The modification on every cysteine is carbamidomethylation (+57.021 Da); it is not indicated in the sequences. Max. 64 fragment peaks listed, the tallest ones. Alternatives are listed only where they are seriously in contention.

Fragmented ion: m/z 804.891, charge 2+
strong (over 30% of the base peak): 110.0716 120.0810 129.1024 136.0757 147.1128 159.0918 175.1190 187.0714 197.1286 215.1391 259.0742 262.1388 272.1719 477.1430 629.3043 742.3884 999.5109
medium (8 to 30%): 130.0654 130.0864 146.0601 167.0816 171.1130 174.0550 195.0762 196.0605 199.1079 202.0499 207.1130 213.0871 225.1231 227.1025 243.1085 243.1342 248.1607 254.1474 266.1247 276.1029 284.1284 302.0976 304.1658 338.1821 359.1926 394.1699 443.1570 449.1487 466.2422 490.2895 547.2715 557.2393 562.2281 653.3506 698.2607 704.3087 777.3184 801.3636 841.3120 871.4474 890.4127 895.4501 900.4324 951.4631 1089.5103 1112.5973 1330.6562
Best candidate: ELGEDGINQYLETK
Conf.: 0.90
Monoisotopic mass: 1607.7679 Da
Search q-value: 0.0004
Observed mass: 1607.767 Da
Ion assignments: y1 147.1128, y2 248.1607, y4 490.2895, y5 653.3506, y7 895.4501, b2 243.1342, y1-H2O 129.1024, y1-NH3 130.0864, y3-H2O 359.1926, b2-H2O 225.1231, a2 215.1391, imm. Y 136.0757

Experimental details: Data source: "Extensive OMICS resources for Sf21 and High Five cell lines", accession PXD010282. Species listed for the study: Spodoptera frugiperda and Trichoplusia ni. Sample details: strain: Sf21; material: cells; extract: tryptic peptides, high pH reversed-phase prefractionated; method: MaxQuant Andromeda peak list, HCD FTMS. The peptides come from proteins digested with trypsin. Peaks come from MaxQuant's processed lists, in which most multiply charged fragments are given as 1+.